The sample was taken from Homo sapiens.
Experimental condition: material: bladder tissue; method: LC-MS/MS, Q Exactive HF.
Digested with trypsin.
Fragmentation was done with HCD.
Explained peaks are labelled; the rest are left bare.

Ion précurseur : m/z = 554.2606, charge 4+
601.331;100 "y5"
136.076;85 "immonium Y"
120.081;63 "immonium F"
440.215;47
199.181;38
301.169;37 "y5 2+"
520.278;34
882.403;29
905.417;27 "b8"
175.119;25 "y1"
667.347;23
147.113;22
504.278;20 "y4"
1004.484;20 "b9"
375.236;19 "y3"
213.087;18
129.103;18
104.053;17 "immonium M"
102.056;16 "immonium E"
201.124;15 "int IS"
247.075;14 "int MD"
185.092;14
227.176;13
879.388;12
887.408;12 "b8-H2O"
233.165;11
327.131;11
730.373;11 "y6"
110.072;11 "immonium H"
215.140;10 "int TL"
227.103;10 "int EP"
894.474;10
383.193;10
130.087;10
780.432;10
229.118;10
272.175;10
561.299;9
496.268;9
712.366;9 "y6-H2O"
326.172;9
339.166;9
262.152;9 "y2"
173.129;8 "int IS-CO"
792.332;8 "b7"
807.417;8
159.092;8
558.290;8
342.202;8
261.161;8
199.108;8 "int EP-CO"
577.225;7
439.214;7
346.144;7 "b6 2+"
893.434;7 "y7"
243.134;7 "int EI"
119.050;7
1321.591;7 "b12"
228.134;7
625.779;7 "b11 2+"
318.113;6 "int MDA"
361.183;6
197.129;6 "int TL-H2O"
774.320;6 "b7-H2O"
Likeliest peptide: FFDHSGTLVMDAYEPEISR
ID confidence: 99%
PTMs: none
Monoisotopic mass: 2213.0099 Da
Mass error: +1.5 ppm
Matched intensity: 57%
Backbone bonds with an ion: 12 of 18
Protein: Signal peptidase complex subunit 2 (SPCS2, Q15005)
Location: 196-214
Species: Homo sapiens
Order taken from the database: F1-G6, M10-D11